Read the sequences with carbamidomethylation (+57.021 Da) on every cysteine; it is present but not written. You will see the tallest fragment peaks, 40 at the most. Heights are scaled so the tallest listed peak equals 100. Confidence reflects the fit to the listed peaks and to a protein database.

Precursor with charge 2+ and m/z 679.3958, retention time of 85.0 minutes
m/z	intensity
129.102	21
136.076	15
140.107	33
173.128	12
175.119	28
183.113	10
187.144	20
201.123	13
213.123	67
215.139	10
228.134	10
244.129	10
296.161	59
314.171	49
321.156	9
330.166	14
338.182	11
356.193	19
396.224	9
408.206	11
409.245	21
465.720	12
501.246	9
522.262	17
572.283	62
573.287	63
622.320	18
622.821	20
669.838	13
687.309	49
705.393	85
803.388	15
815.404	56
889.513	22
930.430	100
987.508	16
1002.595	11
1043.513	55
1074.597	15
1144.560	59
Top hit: LNQLK[+56.0262]PGLQYK
Estimated confidence: possible, 40%
Other candidates: none
Neutral mass: 1356.777 Da
Assigned peaks:
  705.393 y6
  889.513 y7
  1002.595 y8
  228.134 b2
  356.193 b3
  129.102 y1-H2O
  296.161 y5-NH3++
  338.182 b3-H2O
  396.224 int. PGLQ
  136.076 imm. Y

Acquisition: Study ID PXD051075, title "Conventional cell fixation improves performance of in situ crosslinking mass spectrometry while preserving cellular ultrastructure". Organisms in this study: Escherichia coli and Homo sapiens. Recorded for this sample: strain: A549; material: cells; treatment: 4% formaldehyde fixation; dose: 1 mM labeling reagent; time: 30 min labeling; medium: Ham's F-12K with 10% FBS. enzyme=trypsin. Setup: Orbitrap Eclipse, HCD.